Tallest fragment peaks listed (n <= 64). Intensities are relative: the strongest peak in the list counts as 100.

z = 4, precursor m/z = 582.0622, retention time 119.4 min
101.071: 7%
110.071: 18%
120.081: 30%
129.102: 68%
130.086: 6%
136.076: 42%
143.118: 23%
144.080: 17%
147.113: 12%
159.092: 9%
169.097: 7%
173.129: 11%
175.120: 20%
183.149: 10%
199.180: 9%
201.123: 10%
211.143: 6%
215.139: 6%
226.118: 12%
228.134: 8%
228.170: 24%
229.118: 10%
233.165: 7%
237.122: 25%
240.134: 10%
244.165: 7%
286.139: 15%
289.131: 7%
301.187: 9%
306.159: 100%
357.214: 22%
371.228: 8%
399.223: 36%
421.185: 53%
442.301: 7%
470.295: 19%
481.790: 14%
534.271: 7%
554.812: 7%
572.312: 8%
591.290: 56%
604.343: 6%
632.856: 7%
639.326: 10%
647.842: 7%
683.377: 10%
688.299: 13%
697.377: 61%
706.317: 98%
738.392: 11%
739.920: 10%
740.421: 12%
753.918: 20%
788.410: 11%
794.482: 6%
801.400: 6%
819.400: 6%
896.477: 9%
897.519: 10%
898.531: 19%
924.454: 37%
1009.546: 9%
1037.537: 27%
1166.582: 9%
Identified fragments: Imm-Q 101.07, Imm-H 110.07, Imm-Y 136.08, y1 175.12, int(ID-CO) 201.12, b2-NH3 211.14, int(PQ) 226.12, b2 228.17, int(ID) 229.12, int(VGE) 286.14, y2-NH3 289.13, y2 306.16, b3 357.21, int(KEI) 371.23, int(VGEI) 399.22, y3 421.19, a4 442.30, b4 470.30, y4 534.27, b9²⁺ 554.81, y5 591.29, b10²⁺ 604.34, b11²⁺ 632.86, int(PQYLH) 639.33, y6-H2O 688.30, b12²⁺ 697.38, y6 706.32, int(PQYLHV) 738.39, b13²⁺ 753.92, y7-H2O 801.40, y7 819.40, b16²⁺ 896.48
Hits: {"VKEIPQYLHVGEIIDGIDMR": 0.99}
Modified residues: none
Calculated monoisotopic mass: 2324.2199 Da
Error: -0.1 ppm
Cleavages seen: 14 of 19
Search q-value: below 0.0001
From protein: Cell surface hyaluronidase (Cemip2, Q5FWI3)
Taxon: Mus musculus
Stretches of unproven order: V1-K2, P5-H9

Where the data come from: Taxon: Mus musculus. Conditions of this sample: genotype: wild type; material: lung; extract: integral membrane fraction (carbonate-extracted); time: adult. The protease here was trypsin.